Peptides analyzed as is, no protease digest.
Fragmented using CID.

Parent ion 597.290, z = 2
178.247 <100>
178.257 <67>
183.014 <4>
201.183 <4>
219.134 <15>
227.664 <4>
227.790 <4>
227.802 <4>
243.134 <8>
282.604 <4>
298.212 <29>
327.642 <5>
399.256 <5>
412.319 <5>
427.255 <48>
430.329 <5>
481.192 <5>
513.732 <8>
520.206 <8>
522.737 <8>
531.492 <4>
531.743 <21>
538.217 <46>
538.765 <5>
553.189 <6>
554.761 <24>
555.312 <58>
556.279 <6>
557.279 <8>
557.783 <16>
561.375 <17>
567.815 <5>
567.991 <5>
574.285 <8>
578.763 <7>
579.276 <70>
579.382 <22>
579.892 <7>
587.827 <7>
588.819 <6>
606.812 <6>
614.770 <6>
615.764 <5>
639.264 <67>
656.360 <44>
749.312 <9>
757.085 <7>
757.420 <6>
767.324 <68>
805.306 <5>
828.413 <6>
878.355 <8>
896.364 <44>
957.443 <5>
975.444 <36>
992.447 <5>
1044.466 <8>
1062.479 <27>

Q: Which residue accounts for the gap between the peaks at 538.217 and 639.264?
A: The distance between the peaks is 101.047, which fits the residue mass of threonine (T), 101.048.

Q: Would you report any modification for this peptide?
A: Yes, it carries oxidation on M9.

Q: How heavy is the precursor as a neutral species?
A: First m/z − 1.00728, then × 2: 1192.565 Da.

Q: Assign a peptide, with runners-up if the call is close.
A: {"ALLEQTGDM(ox)SL": 0.99}

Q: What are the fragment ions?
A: y2 219.134; int(LE) 243.134; b3 298.212; a4 399.256; b4 427.255; y4 481.192; y5-H2O 520.206; y5 538.217; b5 555.312; y6 639.264; b6 656.360; y7-H2O 749.312; y7 767.324; b8 828.413; y8-H2O 878.355; y8 896.364; b9 975.444; b10-H2O 1044.466; b10 1062.479

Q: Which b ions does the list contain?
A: b3, b4, b5, b6, b8, b9 and b10.

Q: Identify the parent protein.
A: Centromere protein F (CENPF, P49454), residues 1498 to 1508.

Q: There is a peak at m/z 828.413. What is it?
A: m/z 828.413 = b8; the first 8 residues (ALLEQTGD), charge 1+.

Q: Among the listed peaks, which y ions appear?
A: y2, y4, y5, y6, y7 and y8.